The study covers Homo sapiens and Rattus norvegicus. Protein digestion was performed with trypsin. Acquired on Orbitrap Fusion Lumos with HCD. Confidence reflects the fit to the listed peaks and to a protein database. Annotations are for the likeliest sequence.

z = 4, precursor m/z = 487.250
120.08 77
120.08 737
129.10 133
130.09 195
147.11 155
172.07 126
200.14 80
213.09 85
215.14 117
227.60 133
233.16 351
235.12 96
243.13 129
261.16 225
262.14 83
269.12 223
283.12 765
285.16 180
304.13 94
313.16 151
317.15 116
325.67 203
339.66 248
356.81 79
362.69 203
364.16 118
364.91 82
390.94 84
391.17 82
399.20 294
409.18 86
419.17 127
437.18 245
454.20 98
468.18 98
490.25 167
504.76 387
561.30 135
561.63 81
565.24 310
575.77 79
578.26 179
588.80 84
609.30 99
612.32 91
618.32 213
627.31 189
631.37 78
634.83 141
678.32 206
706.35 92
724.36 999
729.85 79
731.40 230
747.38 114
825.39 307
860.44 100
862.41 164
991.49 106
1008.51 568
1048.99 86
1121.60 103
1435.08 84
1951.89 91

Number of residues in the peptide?
Number of residues: 17.

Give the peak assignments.
147.11 = y1 | 262.14 = y2 | 490.25 = y4 | 627.31 = y5 | 724.36 = y6 | 362.69 = y6²⁺ | 1008.51 = y9 | 504.76 = y9²⁺ | 1121.60 = y10 | 561.30 = y10²⁺ | 634.83 = y11²⁺ | 213.09 = b2 | 437.18 = b4 | 565.24 = b5 | 283.12 = b5²⁺ | 678.32 = b6 | 339.66 = b6²⁺ | 825.39 = b7 | 129.10 = y1-H2O | 130.09 = y1-NH3 | 609.30 = y5-H2O | 706.35 = y6-H2O | 991.49 = y9-NH3 | 419.17 = b4-H2O | 409.18 = a4 | 172.07 = int. GN | 233.16 = int. LF-CO | 235.12 = int. PH | 261.16 = int. LF | 285.16 = int. IGN | 364.16 = int. PHE | 468.18 = int. DSHQ | 578.26 = int. PHEVD | 120.08 = immonium F

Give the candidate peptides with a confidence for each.
PDSHQLFIGNLPHEVDK
How sure: almost certain, 99%

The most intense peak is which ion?
m/z: 724.36 | Ion: y6 | Description: the last 6 residues (PHEVDK), charge 1+

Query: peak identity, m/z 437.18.
Ion: b4. m/z: 437.18. Corresponds to the first 4 residues (PDSH), charge 1+.

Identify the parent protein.
Ras GTPase-activating protein-binding protein 1 (G3BP1, Q13283, Homo sapiens), residues 337 to 353; number of other genes with the same peptide: 2.